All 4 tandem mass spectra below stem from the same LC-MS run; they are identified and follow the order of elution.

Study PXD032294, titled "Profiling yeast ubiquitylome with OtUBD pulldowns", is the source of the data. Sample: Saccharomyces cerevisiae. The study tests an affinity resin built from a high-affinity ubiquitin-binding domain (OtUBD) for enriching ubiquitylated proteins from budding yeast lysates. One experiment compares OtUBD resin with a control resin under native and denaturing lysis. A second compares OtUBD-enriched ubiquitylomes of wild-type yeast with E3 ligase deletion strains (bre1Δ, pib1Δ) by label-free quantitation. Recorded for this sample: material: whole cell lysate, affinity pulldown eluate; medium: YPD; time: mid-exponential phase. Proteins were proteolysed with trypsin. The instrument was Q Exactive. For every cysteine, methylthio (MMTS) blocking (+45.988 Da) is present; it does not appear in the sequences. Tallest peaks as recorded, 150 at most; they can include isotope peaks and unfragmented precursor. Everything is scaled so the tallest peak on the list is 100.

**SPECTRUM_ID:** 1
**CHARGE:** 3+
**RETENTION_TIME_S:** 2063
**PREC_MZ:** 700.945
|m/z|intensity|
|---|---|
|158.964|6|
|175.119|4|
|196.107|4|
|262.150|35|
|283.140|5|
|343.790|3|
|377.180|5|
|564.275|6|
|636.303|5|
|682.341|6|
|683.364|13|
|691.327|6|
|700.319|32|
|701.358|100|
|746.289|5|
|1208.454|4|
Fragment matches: y(1) = 175.119, y(2) = 262.150, y(3) = 377.180, y(6) = 691.327, y(11) = 1208.454, b(7) = 746.289, b(3)-NH3 = 283.140
Ranking:
  NGKDSDEFGDDDDGEKDSR: 90%
Protein: Ribosomal RNA-processing protein 12 (RRP12, Q12754) | Location: 1182-1200 | Protein's organism: Saccharomyces cerevisiae

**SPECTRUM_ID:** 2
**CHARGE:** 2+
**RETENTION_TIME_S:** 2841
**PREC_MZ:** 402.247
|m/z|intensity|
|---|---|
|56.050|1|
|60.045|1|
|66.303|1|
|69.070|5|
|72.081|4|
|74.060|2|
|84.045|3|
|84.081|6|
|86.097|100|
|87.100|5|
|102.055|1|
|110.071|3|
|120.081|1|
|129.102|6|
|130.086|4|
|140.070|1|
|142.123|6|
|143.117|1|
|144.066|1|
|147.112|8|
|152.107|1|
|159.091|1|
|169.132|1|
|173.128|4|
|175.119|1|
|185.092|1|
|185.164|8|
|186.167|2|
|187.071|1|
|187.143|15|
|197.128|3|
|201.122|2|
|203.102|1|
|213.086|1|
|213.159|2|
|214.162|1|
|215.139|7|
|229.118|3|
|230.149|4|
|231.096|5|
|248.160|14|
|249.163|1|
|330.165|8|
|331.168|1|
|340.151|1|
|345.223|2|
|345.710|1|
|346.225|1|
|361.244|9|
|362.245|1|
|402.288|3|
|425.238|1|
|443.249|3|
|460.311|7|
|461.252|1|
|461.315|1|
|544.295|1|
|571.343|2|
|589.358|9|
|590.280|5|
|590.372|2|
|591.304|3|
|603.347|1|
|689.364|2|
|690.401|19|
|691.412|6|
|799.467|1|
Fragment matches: y(1) = 147.112, y(2) = 248.160, y(3) = 361.244, y(4) = 460.311, y(5) = 589.358, y(6) = 690.401, b(2) = 215.139, b(4) = 443.249, y(1)-H2O = 129.102, y(1)-NH3 = 130.086, y(2)-H2O = 230.149, y(5)-H2O = 571.343, b(2)-H2O = 197.128, b(4)-H2O = 425.238, a(2) = 187.143, int. VI-CO = 185.164, int. EV-CO = 201.122, int. TE-CO = 203.102, int. TE-H2O = 213.086, int. VI = 213.159, int. EV = 229.118, int. TE = 231.096, int. TEV = 330.165, immonium V = 72.081, immonium T = 74.060, immonium E-H2O = 84.045, immonium K-NH3 = 84.081, immonium L/I = 86.097, immonium E = 102.055, immonium L/I 13C = 87.100, int. VI-CO 13C = 186.167, int. VI 13C = 214.162, y(2) 13C = 249.163, int. TEV 13C = 331.168, y(3) 13C = 362.245, y(4) 13C = 461.315
Ranking:
  ITEVITK: 99%

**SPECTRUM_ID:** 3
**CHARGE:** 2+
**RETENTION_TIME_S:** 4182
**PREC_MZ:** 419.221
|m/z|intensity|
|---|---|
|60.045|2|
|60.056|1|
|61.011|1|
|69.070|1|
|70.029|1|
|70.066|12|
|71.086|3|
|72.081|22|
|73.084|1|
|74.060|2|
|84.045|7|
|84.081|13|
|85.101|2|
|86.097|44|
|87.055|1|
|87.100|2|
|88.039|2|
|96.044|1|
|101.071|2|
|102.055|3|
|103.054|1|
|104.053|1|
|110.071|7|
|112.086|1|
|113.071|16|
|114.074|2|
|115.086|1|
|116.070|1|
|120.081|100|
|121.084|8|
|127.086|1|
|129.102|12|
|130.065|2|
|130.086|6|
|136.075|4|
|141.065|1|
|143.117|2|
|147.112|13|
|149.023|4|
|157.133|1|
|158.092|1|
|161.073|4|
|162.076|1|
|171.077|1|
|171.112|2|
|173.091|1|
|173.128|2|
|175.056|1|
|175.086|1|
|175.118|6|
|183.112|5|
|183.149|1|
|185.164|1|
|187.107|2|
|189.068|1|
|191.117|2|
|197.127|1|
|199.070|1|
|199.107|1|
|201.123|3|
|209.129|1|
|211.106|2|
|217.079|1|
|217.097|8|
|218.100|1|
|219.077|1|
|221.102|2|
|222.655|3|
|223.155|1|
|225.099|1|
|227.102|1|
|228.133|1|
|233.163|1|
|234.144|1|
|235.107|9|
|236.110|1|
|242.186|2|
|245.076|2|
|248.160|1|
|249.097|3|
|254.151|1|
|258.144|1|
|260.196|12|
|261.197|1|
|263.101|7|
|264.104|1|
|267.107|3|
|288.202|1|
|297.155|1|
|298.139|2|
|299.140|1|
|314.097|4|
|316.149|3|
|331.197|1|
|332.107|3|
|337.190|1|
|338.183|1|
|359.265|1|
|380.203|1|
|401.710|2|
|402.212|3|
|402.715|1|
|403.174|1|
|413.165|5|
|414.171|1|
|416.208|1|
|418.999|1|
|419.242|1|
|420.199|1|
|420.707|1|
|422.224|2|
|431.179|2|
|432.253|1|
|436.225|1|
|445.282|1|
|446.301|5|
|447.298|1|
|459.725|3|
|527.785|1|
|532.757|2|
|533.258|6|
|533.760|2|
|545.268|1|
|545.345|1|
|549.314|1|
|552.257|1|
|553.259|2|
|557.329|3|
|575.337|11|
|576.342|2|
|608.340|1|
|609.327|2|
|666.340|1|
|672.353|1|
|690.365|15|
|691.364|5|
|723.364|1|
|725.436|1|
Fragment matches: y(1) = 147.112, y(2) = 260.196, y(3) = 359.265, y(5) = 575.337, y(6) = 690.365, b(2) = 263.101, y(1)-H2O = 129.102, y(1)-NH3 = 130.086, y(2)-H2O = 242.186, y(5)-H2O = 557.329, y(6)-H2O = 672.353, a(2) = 235.107, int. SV = 187.107, int. ES-H2O = 199.070, int. ES = 217.079, int. DE = 245.076, int. ESV-H2O = 298.139, int. DES-H2O = 314.097, int. ESV = 316.149, int. DES = 332.107, int. DESV = 431.179, immonium S = 60.045, immonium V = 72.081, immonium E-H2O = 84.045, immonium K-NH3 = 84.081, immonium L/I = 86.097, immonium D = 88.039, immonium E = 102.055, immonium F = 120.081, immonium V 13C = 73.084, immonium L/I 13C = 87.100, immonium F 13C = 121.084, a(2) 13C = 236.110, y(2) 13C = 261.197, b(2) 13C = 264.104, int. ESV-H2O 13C = 299.140, y(5) 13C = 576.342, y(6) 13C = 691.364
Ranking:
  FDESVLK: 99%
Protein: tRNA (uracil-O(2)-)-methyltransferase (TRM44, Q02648) | Location: 91-97 | Protein's organism: Saccharomyces cerevisiae

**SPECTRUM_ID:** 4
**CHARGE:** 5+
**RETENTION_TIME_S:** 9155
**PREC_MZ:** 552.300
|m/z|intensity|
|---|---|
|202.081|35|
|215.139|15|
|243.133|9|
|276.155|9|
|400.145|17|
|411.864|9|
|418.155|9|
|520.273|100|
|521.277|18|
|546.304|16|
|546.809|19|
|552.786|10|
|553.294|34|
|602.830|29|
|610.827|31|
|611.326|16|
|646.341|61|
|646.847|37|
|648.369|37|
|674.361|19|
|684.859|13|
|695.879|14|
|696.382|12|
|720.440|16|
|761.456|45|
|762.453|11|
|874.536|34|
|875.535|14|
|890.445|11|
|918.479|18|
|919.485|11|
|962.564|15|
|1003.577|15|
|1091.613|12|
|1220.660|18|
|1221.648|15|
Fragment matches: y(2) = 276.155, y(4) = 520.273, y(5) = 648.369, y(6) = 761.456, y(7) = 874.536, y(8) = 1003.577, y(10)²⁺ = 602.830, y(11)²⁺ = 646.341, y(12)²⁺ = 695.879, b(6) = 720.440, b(8) = 962.564, b(9) = 1091.613, b(9)²⁺ = 546.304, b(10) = 1220.660, b(10)²⁺ = 610.827, int. SN = 202.081, int. LE-CO = 215.139, int. LE = 243.133, int. SNSE = 418.155, y(4) 13C = 521.277, b(9)²⁺ 13C = 546.809, b(10)²⁺ 13C = 611.326, y(11)²⁺ 13C = 646.847, y(12)²⁺ 13C = 696.382, y(6) 13C = 762.453, y(7) 13C = 875.535
Ranking:
  IKDHLLLEEEFVSNSEILKPFEK: 99%
Protein: 26S proteasome regulatory subunit 4 homolog (RPT2, P40327) | Location: 65-87 | Protein's organism: Saccharomyces cerevisiae